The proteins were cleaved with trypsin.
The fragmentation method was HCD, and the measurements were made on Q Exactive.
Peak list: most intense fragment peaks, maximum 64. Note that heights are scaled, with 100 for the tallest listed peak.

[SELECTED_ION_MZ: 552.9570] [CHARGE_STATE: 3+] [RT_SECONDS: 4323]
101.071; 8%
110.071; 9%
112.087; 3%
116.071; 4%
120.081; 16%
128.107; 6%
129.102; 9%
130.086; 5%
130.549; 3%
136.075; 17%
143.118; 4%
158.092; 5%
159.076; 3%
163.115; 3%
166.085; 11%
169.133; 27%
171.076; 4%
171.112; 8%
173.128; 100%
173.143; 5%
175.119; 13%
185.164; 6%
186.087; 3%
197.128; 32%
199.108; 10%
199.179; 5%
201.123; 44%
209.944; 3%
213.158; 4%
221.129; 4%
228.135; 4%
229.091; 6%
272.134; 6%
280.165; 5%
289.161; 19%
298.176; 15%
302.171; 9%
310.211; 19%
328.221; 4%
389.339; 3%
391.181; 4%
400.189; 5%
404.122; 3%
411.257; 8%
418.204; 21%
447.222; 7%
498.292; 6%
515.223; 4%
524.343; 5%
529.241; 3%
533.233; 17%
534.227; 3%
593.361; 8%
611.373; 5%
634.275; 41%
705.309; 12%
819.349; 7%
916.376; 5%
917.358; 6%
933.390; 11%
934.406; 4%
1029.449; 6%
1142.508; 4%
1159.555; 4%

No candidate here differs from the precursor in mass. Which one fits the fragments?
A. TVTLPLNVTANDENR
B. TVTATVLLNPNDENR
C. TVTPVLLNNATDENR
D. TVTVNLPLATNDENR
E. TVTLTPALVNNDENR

Option C. Per candidate, the matched b and y ions number 7 for A, 6 for B, 13 for C, 7 for D and 6 for E.

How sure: firm, 99%
Annotated peaks: a2 = 173.128 | b2 = 201.123 | y5 = 634.275 | int(PV) = 197.128 | int(PV-28) = 169.133 | y3 = 418.204 | int(PVL) = 310.211 | y2 = 289.161 | y4 = 533.233 | int(VTP) = 298.176 | y1 = 175.119 | y6 = 705.309 | y8 = 933.390 | int(TP) = 199.108 | b3 = 302.171 | int(TP-28) = 171.112 | int(TPVL) = 411.257 | b6-18 = 593.361 | y7 = 819.349 | int(NN) = 229.091 | b5 = 498.292 | y9-17 = 1029.449 | int(VL-28) = 185.164 | y2-17 = 272.134 | y1-17 = 158.092 | int(VTP-18) = 280.165 | y3-18 = 400.189 | b6 = 611.373 | y8-17 = 916.376 | y4-18 = 515.223 | y10 = 1159.555 | int(LN) = 228.135 | int(VL) = 213.158 | int(NA) = 186.087 | imm(R-17) = 112.087